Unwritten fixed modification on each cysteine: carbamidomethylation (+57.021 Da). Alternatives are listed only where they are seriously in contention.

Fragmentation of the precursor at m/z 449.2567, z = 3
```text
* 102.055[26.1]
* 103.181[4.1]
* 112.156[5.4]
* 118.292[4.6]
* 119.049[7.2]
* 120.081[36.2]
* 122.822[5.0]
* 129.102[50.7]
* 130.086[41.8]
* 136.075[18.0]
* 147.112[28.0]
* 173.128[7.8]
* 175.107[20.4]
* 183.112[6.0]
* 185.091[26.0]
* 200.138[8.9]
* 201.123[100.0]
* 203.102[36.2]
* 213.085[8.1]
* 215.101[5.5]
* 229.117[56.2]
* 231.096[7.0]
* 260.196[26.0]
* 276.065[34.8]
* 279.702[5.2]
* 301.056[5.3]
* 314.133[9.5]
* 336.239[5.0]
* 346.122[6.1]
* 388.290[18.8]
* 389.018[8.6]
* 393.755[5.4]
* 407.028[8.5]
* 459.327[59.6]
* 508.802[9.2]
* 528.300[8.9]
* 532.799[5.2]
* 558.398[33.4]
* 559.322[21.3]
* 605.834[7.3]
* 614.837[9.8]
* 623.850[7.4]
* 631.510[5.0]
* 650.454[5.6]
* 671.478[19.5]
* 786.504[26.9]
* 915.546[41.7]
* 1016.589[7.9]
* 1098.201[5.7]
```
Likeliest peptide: VETTEDLVAKLK
Estimated probability: 0.99
Not ruled out: n/a
Molecular formula: C59H104N14O21; Share of listed intensity explained: 78%; Backbone bonds with an ion: 11 of 11; Species: Homo sapiens; Observed mass: 1344.748 Da
Peak assignments: 102.055: E immonium, 129.102: y1-18, 130.086: y1-17, 147.112: y1, 175.107: int TT-28, 185.091: int TT-18, 200.138: int AK, 201.123: a2, 203.102: int TT, 213.085: int ET-18, 229.117: b2, 231.096: int ET, 260.196: y2, 279.702: y5^2+, 336.239: y6^2+, 346.122: int TED, 388.290: y3, 393.755: y7^2+, 459.327: y4, 508.802: y9^2+, 558.398: y5, 559.322: y10^2+, 614.837: y11-18^2+, 623.850: y11^2+, 671.478: y6, 786.504: y7, 915.546: y8, 1016.589: y9

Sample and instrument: The specimen is from Homo sapiens. Experimental condition: material: colorectal tissue, microdissected cells (FFPE); clinical group: normal mucosa. The digesting enzyme was trypsin. Tandem mass spectra were obtained by HCD.